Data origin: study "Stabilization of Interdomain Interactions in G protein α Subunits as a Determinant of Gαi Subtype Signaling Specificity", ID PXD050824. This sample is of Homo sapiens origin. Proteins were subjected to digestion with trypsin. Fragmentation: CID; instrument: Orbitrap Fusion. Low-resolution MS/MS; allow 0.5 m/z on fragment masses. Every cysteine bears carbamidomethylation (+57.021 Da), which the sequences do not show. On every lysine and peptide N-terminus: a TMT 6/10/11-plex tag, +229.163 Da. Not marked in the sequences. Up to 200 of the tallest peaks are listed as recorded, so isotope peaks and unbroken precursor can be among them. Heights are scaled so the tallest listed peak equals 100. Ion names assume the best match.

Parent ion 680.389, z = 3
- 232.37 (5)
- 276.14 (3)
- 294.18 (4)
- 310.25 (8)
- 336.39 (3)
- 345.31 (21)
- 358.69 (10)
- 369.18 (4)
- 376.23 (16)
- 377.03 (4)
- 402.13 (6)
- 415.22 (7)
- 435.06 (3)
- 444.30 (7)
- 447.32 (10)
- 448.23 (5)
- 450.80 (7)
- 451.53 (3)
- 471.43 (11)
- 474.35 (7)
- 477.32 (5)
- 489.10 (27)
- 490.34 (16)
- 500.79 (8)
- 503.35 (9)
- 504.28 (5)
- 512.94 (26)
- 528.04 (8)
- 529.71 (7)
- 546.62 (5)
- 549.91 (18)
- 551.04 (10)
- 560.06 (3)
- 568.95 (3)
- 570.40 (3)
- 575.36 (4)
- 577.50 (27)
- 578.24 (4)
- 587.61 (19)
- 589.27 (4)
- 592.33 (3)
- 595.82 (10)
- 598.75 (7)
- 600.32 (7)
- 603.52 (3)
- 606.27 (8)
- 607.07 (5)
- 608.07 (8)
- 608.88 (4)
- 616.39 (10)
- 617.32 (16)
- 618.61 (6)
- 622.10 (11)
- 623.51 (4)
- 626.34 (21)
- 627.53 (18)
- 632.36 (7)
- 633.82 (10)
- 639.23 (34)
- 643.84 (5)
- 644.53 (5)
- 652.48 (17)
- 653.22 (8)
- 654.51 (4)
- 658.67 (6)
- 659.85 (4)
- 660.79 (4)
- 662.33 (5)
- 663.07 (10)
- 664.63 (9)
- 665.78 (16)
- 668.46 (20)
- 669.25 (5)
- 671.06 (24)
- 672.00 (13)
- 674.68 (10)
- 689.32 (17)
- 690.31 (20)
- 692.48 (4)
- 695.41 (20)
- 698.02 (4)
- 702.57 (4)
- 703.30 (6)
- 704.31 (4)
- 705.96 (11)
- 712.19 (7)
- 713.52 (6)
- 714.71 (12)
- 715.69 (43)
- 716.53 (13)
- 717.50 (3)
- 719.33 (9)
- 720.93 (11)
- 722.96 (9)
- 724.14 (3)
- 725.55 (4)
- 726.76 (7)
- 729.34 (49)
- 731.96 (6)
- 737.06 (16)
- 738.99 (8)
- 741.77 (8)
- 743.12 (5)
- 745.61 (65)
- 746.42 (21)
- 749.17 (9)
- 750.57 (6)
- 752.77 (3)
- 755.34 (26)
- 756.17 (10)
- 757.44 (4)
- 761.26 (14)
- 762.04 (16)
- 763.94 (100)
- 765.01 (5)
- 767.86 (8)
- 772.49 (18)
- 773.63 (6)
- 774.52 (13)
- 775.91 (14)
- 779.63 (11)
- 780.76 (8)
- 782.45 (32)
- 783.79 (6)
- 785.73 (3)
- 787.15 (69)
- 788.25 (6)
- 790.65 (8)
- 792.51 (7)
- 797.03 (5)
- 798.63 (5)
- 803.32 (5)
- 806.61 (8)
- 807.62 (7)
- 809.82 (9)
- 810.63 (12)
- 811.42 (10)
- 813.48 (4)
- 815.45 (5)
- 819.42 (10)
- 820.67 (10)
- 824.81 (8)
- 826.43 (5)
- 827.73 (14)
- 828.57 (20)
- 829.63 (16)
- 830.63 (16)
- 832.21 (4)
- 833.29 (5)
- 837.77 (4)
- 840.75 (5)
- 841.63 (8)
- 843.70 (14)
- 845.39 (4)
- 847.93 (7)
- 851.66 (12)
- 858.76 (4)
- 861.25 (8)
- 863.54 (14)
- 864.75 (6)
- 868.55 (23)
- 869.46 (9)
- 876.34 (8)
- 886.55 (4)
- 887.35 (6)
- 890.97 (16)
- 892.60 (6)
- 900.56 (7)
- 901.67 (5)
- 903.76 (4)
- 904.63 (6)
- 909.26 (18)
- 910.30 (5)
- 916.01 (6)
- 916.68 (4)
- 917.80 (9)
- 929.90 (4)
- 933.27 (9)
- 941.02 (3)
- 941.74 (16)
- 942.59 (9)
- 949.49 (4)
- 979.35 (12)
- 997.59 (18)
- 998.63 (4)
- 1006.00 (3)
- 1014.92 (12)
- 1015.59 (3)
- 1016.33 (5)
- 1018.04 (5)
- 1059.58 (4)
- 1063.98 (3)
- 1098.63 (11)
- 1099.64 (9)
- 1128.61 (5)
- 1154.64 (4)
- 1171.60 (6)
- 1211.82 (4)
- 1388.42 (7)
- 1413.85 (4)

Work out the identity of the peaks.
345.31 is y3; 626.34 is y6; 755.34 is y7; 868.55 is y8; 997.59 is y9; 1098.63 is y10; 549.91 is y10++; 1211.82 is y11; 663.07 is y12++; 474.35 is b2; 587.61 is b3; 715.69 is b4; 828.57 is b5; 941.74 is b6; 1413.85 is b10; 933.27 is b15++; 810.63 is b5-H2O or b12-H2O++; 674.68 is prec-H2O+++; 716.53 is b4 M+1; 756.17 is y7 M+1; 869.46 is y8 M+1; 942.59 is b6 M+1; 998.63 is y9 M+1; 1099.64 is y10 M+1

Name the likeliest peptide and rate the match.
{"MLIQILTELEHSGIGR": "99%"}

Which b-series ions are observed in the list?
b2, b3, b4, b5, b6, b10 and b15.